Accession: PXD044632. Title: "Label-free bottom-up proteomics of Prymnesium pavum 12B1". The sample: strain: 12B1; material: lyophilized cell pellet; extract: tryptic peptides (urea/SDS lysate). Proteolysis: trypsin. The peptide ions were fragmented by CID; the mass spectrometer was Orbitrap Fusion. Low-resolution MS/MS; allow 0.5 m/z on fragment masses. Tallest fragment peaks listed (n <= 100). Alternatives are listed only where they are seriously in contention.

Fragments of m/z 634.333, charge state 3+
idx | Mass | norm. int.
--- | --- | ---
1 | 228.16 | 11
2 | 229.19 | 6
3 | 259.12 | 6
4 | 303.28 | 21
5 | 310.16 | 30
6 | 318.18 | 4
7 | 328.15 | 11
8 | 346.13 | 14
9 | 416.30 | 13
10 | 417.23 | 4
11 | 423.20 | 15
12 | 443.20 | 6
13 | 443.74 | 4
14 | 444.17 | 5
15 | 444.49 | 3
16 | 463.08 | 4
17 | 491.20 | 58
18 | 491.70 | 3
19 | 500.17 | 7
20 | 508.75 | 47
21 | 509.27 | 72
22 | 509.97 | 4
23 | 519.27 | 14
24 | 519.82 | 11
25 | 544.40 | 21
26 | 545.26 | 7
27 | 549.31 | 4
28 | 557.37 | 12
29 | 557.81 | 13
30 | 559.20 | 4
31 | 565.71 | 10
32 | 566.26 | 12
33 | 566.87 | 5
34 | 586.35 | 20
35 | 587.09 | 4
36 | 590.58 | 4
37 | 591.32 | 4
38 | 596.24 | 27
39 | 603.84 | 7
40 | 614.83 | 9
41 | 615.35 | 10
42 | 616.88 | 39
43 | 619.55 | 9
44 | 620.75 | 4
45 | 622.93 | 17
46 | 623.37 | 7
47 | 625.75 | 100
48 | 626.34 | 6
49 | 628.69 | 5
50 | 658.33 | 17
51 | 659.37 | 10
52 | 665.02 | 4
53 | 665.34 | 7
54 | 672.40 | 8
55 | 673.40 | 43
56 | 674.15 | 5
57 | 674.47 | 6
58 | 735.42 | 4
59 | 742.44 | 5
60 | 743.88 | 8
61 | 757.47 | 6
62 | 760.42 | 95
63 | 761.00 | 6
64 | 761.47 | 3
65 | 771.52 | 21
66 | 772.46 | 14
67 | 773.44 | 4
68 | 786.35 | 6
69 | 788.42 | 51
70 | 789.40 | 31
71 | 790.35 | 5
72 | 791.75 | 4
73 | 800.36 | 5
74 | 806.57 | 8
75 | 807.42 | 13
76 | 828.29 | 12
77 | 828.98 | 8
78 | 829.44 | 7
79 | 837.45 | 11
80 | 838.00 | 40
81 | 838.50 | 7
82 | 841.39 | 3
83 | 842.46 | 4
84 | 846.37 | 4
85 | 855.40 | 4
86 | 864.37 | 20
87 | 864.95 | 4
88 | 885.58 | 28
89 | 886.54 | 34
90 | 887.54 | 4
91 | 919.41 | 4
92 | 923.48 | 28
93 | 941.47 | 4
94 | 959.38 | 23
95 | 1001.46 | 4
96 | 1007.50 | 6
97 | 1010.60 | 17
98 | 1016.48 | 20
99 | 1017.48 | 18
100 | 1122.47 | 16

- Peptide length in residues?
  It contains 16 residues.

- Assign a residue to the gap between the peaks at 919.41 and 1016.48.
  The residue mass of proline (P) is 97.05, which matches the gap of 97.07.

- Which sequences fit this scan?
  - VKPSFVLNPMDEQLQR - 99%

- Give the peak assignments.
  303.28 = y2, 416.30 = y3, 544.40 = y4, 673.40 = y5, 788.42 = y6, 919.41 = y7, 1016.48 = y8, 508.75 = y8²⁺, 566.26 = y9²⁺, 837.45 = y14²⁺, 228.16 = b2, 658.33 = b6, 771.52 = b7, 885.58 = b8, 557.37 = b10²⁺, 614.83 = b11²⁺, 864.37 = b15²⁺, 417.23 = y3+i, 545.26 = y4+i, 789.40 = y6+i

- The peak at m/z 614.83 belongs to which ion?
  m/z 614.83 = b11²⁺; the first 11 residues (VKPSFVLNPMD), charge 2+.

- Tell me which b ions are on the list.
  b2, b6, b7, b8, b10, b11 and b15.